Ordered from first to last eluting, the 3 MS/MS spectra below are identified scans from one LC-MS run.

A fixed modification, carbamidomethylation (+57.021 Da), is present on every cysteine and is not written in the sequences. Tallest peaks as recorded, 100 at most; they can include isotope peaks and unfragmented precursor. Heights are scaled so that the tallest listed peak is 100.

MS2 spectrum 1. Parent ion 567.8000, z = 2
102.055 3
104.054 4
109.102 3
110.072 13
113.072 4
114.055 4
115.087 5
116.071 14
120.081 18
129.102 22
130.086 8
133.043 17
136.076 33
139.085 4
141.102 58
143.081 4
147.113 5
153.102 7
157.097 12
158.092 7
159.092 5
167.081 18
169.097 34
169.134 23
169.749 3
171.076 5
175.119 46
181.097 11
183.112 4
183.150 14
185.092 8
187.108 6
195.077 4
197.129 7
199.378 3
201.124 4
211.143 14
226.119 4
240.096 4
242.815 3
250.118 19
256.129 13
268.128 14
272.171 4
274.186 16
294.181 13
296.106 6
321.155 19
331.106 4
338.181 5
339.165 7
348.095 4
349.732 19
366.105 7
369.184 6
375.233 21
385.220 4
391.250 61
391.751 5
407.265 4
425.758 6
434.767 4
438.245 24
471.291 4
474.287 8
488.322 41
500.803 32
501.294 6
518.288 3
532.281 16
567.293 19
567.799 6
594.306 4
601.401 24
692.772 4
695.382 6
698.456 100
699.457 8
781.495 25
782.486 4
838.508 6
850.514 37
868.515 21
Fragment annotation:
y1: 175.119
y2: 274.186
y3: 375.233
y4: 488.322
y5: 601.401
y6: 698.456
y6^2+: 349.732
y9^2+: 532.281
b2: 169.097
b3: 256.129
y1-NH3: 158.092
y4-NH3: 471.291
y7-H3PO4: 781.495
y7-H3PO4^2+: 391.250
y8-H3PO4^2+: 434.767
b4-H3PO4: 339.165
a2: 141.102
p^2+: 567.799
internal PS-CO: 157.097
internal PS-H2O: 167.081
internal TV-H2O: 183.112
internal PL-CO: 183.150
internal PS: 185.092
internal TV: 201.124
internal PL: 211.143
internal PST(ph)-H2O: 348.095
internal PST(ph): 366.105
y7-H3PO4^2+ isotope: 391.751
y6 isotope: 699.457
Sequences that fit: {"APST(ph)PLLTVR": "confident, 99%"}
Theoretical neutral mass: 1133.5846 Da
Source protein: Eukaryotic translation initiation factor 2A (EIF2A, Q9BY44)
Species: Homo sapiens

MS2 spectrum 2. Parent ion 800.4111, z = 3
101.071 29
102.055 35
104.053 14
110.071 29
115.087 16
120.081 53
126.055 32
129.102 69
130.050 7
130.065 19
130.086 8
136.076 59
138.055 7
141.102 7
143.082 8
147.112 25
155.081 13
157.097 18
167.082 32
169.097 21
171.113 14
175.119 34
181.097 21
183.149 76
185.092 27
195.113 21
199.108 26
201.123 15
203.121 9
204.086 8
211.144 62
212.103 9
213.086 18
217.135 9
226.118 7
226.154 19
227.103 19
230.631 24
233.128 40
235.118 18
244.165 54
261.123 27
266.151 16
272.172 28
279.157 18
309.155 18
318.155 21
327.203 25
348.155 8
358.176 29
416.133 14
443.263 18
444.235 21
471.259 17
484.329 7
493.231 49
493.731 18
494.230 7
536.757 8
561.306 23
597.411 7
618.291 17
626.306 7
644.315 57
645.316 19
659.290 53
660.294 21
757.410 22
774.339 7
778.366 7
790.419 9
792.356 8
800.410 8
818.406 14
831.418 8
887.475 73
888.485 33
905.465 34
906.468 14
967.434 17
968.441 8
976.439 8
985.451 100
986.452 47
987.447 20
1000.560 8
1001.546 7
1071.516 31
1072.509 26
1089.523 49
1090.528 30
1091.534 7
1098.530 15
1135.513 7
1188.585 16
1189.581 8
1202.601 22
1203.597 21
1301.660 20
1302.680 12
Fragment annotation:
y1: 147.112
y2: 244.165
y5: 659.290
y8: 985.451
y8^2+: 493.231
y9: 1098.530
b2: 211.144
b4: 471.259
b7: 818.406
b10: 1089.523
b11: 1202.601
y1-H2O: 129.102
y1-NH3: 130.086
y2-H2O: 226.154
y3-H3PO4: 327.203
y3-H2O^2+: 204.086
y5-H3PO4: 561.306
y7-H3PO4: 790.419
y8-H3PO4: 887.475
y8-H2O: 967.434
y8-H3PO4^2+: 444.235
y9-H3PO4: 1000.560
b10-H2O: 1071.516
a2: 183.149
a4: 443.263
p^3+: 800.410
internal SP-CO: 157.097
internal SP-H2O: 167.082
internal PT-CO: 171.113
internal PT-H2O: 181.097
internal SP: 185.092
internal PP: 195.113
internal PT: 199.108
internal SL: 201.123
internal QP: 226.118
internal PY-CO: 233.128
internal PH: 235.118
internal PY: 261.123
internal PYS: 348.155
internal PPY: 358.176
internal PHT(ph): 416.133
internal PPYPY: 618.291
imm Q: 101.071
imm H: 110.071
imm Y: 136.076
y8^2+ isotope: 493.731
y8^2+ 2nd isotope: 494.230
y5 isotope: 660.294
y8-H3PO4 isotope: 888.485
y8-H2O isotope: 968.441
y8 isotope: 986.452
y8 2nd isotope: 987.447
b10 isotope: 1090.528
b10 2nd isotope: 1091.534
b11 isotope: 1203.597
Sequences that fit: {"LPPYPYSSPSLVLPTQPHT(ph)PK": "confident, 98%"}
Theoretical neutral mass: 2398.1974 Da
Source protein: CREB-regulated transcription coactivator 2 (CRTC2, Q53ET0)
Species: Homo sapiens

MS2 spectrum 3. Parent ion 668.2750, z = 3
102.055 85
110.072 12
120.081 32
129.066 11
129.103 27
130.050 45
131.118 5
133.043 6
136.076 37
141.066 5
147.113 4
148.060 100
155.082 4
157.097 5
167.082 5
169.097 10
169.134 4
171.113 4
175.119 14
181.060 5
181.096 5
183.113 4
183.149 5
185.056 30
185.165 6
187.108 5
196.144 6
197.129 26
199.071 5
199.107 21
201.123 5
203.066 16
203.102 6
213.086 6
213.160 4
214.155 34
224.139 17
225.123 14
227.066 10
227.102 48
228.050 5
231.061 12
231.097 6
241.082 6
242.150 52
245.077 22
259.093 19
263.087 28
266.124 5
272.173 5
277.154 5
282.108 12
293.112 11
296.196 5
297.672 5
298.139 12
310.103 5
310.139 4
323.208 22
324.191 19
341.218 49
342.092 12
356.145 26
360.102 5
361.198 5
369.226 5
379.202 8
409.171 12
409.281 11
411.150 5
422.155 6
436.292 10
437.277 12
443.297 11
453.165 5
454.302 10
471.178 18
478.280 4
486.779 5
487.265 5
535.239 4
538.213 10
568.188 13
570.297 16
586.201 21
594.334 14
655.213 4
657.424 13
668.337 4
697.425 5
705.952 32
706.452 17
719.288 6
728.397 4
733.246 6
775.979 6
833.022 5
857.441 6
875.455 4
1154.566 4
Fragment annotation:
y1: 148.060
y2: 263.087
y6: 733.246
b2: 242.150
b3: 341.218
b4: 454.302
b7: 875.455
y1-H2O: 130.050
y2-H2O: 245.077
y3-H2O: 360.102
b2-H2O: 224.139
b2-NH3: 225.123
b3-H2O: 323.208
b3-NH3: 324.191
b4-H2O: 436.292
b4-NH3: 437.277
b6-H2O: 728.397
b7-H2O: 857.441
a2: 214.155
internal PEE: 356.145
internal YEE: 422.155
internal IYEE: 535.239
internal PEEDD: 586.201
imm E: 102.055
imm Y: 136.076
Sequences that fit: {"QLVIYEEIS(ph)DPEEDDE": "probable, 90%"}
Theoretical neutral mass: 2001.7980 Da

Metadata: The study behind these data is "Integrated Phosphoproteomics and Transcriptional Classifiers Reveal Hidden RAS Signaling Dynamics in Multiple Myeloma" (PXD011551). This one is from Homo sapiens. Recorded for this sample: health: multiple myeloma; strain: AMO-1; extract: phosphopeptide enrichment (Fe3+-IMAC). The proteins were cleaved with trypsin. Data were collected with HCD fragmentation on Q Exactive Plus.